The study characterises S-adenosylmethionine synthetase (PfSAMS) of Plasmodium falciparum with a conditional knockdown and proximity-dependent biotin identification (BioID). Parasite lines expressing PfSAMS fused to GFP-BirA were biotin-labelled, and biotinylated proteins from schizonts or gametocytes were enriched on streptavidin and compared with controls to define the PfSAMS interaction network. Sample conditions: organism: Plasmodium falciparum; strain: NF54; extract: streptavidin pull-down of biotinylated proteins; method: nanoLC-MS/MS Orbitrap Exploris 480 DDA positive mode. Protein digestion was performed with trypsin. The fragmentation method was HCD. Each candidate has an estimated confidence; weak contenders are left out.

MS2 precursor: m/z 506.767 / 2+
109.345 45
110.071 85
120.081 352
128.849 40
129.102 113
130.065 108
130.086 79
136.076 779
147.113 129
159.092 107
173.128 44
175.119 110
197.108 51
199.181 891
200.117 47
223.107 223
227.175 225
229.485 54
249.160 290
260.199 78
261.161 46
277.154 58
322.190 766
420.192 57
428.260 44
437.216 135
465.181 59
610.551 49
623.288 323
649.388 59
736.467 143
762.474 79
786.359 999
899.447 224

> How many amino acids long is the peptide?
The peptide is 7 residues long.

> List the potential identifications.
LLYWDFR, probability 0.99

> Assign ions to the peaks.
120.081 -> imm. F; 136.076 -> imm. Y; 159.092 -> imm. W; 175.119 -> y1; 199.181 -> a2; 227.175 -> b2; 249.160 -> int LY-CO; 277.154 -> int LY; 322.190 -> y2; 420.192 -> y3-NH3; 437.216 -> y3; 465.181 -> int YWD; 623.288 -> y4; 786.359 -> y5; 899.447 -> y6

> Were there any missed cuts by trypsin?
Zero missed sites.